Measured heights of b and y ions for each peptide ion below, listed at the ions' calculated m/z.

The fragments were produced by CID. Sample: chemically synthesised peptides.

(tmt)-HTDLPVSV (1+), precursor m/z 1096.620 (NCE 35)
367.2291; 50 b_1 | 468.2768; 50 b_2 |
583.3038; 999 b_3 | 696.3878; 839 b_4 |
793.4406; 70 b_5 | 892.5090; 260 b_6 |
979.5410; 230 b_7

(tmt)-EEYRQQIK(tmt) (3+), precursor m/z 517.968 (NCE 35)
188.6415; 22 y_1^2+ | 245.1835; 22 y_2^2+ |
309.2128; 34 y_3^2+ | 359.2128; 180 b_1 |
373.2421; 101 y_4^2+ | 376.2757; 629 y_1 |
404.2136; 326 b_4^2+ | 451.2927; 157 y_5^2+ |
468.2429; 168 b_5^2+ | 488.2554; 887 b_2 |
489.3598; 449 y_2 | 532.2722; 999 b_6^2+ |
588.8141; 123 b_7^2+ | 597.3456; 314 y_7^2+ |
617.4184; 112 y_3 | 651.3187; 146 b_3 |
745.4769; 123 y_4 | 807.4199; 22 b_4 |
1064.6414; 11 y_6

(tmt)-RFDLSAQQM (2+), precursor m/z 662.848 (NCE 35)
278.1169; 42 y_2 | 386.2713; 42 b_1 |
460.2636; 83 b_6^2+ | 524.2928; 416 b_7^2+ |
533.3397; 208 b_2 | 588.3221; 999 b_8^2+ |
648.3667; 458 b_3 | 677.3287; 83 y_6 |
761.4507; 83 b_4 | 919.5199; 125 b_6 |
1047.5785; 291 b_7

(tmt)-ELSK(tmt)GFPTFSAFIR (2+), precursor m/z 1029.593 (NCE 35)
359.2128; 140 b_1 | 435.2714; 30 y_3 |
472.2969; 100 b_2 | 506.3085; 50 y_4 |
559.3289; 70 b_3 | 571.8033; 50 y_10^2+ |
593.3406; 70 y_5 | 609.3683; 10 b_7^2+ |
659.8922; 50 b_8^2+ | 733.4264; 110 b_9^2+ |
740.4090; 100 y_6 | 750.4323; 130 y_11^2+ |
776.9424; 210 b_10^2+ | 793.9482; 200 y_12^2+ |
812.4610; 300 b_11^2+ | 841.4567; 90 y_7 |
850.4903; 999 y_13^2+ | 885.9952; 500 b_12^2+ |
916.5868; 250 b_4 | 938.5094; 689 y_8 |
942.5372; 330 b_13^2+ | 973.6083; 260 b_5 |
1085.5779; 140 y_9 | 1120.6766; 509 b_6 |
1142.5994; 519 y_10 | 1217.7294; 20 b_7 |
1318.7771; 60 b_8 | 1465.8456; 80 b_9 |
1499.8572; 130 y_11 | 1552.8776; 60 b_10 |
1586.8893; 220 y_12 | 1623.9147; 80 b_11 |
1699.9733; 190 y_13 | 1770.9830; 110 b_12 |
1884.0671; 300 b_13

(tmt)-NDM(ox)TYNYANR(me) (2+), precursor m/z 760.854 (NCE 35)
303.1775; 20 y_2 | 326.1641; 10 y_5^2+ |
344.2131; 160 b_1 | 374.2146; 30 y_3 |
458.2196; 20 y_7^2+ | 459.2401; 999 b_2 |
537.2780; 140 y_4 | 589.2507; 20 y_9^2+ |
606.2755; 50 b_3 | 651.3209; 80 y_5 |
707.3232; 210 b_4 | 814.3842; 150 y_6 |
870.3865; 80 b_5 | 915.4319; 120 y_7 |
984.4294; 140 b_6 | 1062.4673; 500 y_8 |
1147.4928; 80 b_7 | 1177.4943; 70 y_9 |
1218.5299; 100 b_8 | 1332.5728; 170 b_9

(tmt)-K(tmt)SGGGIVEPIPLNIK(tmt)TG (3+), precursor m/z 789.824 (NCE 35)
423.2659; 120 b_5^2+ | 437.7816; 30 y_6^2+ |
479.8079; 300 b_6^2+ | 486.3080; 300 y_7^2+ |
529.3422; 779 b_7^2+ | 534.3448; 140 y_3 |
587.4281; 40 b_1 | 591.3764; 80 y_9^2+ |
593.8635; 849 b_8^2+ | 642.3898; 789 b_9^2+ |
647.4290; 190 y_4 | 655.8977; 10 y_10^2+ |
698.9318; 979 b_10^2+ | 731.4816; 100 b_3 |
761.4719; 190 y_5 | 761.9739; 70 y_12^2+ |
804.0002; 30 b_12^2+ | 845.5245; 30 b_5 |
861.0217; 20 b_13^2+ | 874.5559; 50 y_6 |
917.5638; 50 b_14^2+ | 958.6086; 110 b_6 |
971.6087; 999 y_7 | 1057.6770; 180 b_7 |
1084.6927; 40 y_8 | 1181.7455; 370 y_9 |
1186.7196; 260 b_8 | 1310.7881; 60 y_10 |
1396.8564; 150 b_10 | 1409.8566; 20 y_11

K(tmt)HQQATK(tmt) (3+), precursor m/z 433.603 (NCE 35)
188.6415; 11 y_1^2+ | 239.1653; 45 y_2^2+ |
248.1657; 292 b_2^2+ | 312.1950; 819 b_3^2+ |
338.7132; 22 y_4^2+ | 376.2757; 763 y_1 |
402.7425; 314 y_5^2+ | 411.7428; 584 b_5^2+ |
462.2667; 67 b_6^2+ | 471.2719; 34 y_6^2+ |
477.3234; 382 y_2 | 495.3241; 999 b_2 |
548.3605; 505 y_3 | 623.3827; 101 b_3 |
676.4191; 270 y_4 | 804.4777; 11 y_5

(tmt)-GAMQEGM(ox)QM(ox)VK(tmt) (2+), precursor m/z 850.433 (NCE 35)
358.2288; 166 b_2 | 376.2757; 666 y_1 |
475.3441; 333 y_2 | 489.2693; 333 b_3 |
617.3278; 333 b_4 | 746.3704; 999 b_5 |
950.4273; 166 b_7 | 954.4950; 500 y_6 |
1083.5376; 333 y_7 | 1324.5897; 500 b_10 |
1342.6366; 166 y_9

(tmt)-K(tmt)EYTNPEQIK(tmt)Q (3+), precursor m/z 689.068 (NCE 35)
358.7390; 279 b_2^2+ | 440.2707; 302 b_3^2+ |
486.2898; 279 y_6^2+ | 490.7945; 139 b_4^2+ |
504.3343; 534 y_2 | 543.3113; 70 y_7^2+ |
547.8160; 929 b_5^2+ | 587.4281; 209 b_1 |
593.8351; 23 y_8^2+ | 596.3423; 720 b_6^2+ |
617.4184; 441 y_3 | 660.8636; 999 b_7^2+ |
675.3668; 23 y_9^2+ | 716.4707; 93 b_2 |
724.8929; 976 b_8^2+ | 745.4769; 418 y_4 |
781.4349; 372 b_9^2+ | 874.5195; 116 y_5 |
879.5340; 93 b_3 | 960.0639; 139 b_10^2+ |
971.5723; 534 y_6 | 980.5817; 93 b_4 |
1085.6152; 93 y_7 | 1094.6246; 395 b_5 |
1186.6630; 46 y_8 | 1320.7200; 23 b_7 |
1349.7262; 46 y_9